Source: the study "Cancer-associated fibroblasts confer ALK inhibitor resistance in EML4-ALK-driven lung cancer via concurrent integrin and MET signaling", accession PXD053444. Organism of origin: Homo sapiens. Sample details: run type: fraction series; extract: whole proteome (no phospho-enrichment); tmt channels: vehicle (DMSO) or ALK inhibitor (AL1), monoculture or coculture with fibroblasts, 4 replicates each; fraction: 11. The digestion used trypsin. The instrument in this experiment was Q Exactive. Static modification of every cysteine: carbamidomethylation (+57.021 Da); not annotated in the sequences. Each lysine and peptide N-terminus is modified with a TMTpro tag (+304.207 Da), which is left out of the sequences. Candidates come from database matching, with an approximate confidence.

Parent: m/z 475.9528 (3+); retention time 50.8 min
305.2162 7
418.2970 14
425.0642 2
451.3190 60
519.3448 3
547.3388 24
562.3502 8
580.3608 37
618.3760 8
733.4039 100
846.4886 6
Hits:
- LEADLEK 0.75
- IEADIEK 0.25
Fragment assignments, assuming the first:
  305.22 intact tag
  418.30 b1
  451.32 y1
  519.34 a2
  547.34 b2
  562.35 y2-H2O
  580.36 y2
  618.38 b3
  733.40 b4
  846.49 b5